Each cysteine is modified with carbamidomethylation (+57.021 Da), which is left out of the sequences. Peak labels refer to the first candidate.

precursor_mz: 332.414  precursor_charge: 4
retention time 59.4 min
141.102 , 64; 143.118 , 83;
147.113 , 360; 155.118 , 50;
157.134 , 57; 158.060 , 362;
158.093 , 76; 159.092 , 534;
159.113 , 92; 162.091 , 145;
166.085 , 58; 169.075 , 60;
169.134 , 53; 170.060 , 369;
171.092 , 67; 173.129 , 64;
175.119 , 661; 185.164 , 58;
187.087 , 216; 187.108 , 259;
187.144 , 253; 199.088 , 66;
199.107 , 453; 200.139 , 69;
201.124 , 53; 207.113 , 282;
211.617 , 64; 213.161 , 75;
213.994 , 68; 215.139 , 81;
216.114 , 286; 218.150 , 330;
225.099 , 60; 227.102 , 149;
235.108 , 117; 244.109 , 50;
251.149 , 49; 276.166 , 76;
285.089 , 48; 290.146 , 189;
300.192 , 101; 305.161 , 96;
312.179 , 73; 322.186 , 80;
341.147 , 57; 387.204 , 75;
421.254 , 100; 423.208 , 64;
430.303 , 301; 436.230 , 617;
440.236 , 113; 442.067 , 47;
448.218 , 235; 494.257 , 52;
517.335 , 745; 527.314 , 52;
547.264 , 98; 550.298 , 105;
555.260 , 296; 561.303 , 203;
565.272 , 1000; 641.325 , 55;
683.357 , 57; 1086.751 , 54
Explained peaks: 175.119 -> y1 +R; 312.179 -> y2 +H; 440.236 -> y3 +Q; 555.260 -> y4 +D; 683.357 -> y5 +K; 244.109 -> b2 +GW; 158.093 -> y1-NH3; 423.208 -> y3-NH3; 216.114 -> a2; 159.092 -> imm. W
Shortlist:
- GWWDVKDQHR - 0.98
Chemical formula: C60H83N19O16
Calculated monoisotopic mass: 1325.6265 Da
Intensity explained: 20%
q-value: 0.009
Precursor neutral mass: 1325.627 Da
Order not shown by the fragments: G1-W2, W3-V5

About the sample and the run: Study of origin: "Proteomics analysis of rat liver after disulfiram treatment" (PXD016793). The sample was prepared from Rattus norvegicus. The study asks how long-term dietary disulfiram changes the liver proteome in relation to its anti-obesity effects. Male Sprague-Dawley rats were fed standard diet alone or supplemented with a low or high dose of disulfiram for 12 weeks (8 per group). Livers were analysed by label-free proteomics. The sample: strain: Sprague-Dawley; material: liver; treatment: disulfiram; dose: 100 mg/kg body weight; medium: standard diet; time: 12 weeks. Cleaved with trypsin. Instrument used: Q Exactive. Fragmentation used: HCD.